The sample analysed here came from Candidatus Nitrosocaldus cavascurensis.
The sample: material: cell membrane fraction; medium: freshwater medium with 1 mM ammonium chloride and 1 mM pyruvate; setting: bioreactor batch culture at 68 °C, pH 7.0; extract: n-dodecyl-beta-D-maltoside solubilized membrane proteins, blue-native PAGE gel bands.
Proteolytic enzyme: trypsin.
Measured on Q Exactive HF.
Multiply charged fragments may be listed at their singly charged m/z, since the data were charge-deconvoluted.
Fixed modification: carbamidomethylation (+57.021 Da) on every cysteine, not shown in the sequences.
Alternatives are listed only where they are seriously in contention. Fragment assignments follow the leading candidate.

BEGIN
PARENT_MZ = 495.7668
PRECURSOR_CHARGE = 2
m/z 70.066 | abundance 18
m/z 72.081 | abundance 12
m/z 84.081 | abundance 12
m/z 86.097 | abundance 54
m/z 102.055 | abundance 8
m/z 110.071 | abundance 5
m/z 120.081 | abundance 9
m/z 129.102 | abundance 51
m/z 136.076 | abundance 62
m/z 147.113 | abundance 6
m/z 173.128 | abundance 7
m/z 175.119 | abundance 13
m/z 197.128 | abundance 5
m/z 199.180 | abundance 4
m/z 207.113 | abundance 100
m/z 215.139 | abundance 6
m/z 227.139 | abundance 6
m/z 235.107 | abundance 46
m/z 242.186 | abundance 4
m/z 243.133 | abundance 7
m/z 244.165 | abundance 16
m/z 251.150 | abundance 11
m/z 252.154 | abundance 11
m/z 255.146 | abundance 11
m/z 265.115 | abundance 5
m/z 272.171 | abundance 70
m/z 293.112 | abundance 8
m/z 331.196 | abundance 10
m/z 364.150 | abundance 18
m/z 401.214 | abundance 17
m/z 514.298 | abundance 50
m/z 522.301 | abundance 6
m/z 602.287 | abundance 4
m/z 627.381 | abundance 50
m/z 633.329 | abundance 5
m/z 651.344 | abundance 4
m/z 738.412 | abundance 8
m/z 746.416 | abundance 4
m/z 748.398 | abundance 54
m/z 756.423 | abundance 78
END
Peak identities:
175.119: y1+ +R
272.171: y2+ +P
401.214: y3+ +E
514.298: y4+ +I
627.381: y5+ +I
756.423: y6+ +E
235.107: b2+ +AY
364.150: b3+ +E
255.146: y2-NH3+
738.412: y6-H2O+
207.113: a2+
215.139: int EI-CO
243.133: int EI
265.115: int YE-CO
293.112: int YE
70.066: P immonium
86.097: L/I immonium
102.055: E immonium
136.076: Y immonium
Top candidate: AYEIIEPR (very high, 99%)
Modifications: none
Chemical formula: C45H71N11O14
Share of listed intensity explained: 72%
Backbone bonds with an ion: 6 of 7
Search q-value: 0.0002
Source protein: (R)-citramalate synthase (cimA, A0A2K5AS34)
Neutral mass: 989.519 Da
Residues the ladder does not order: A1-Y2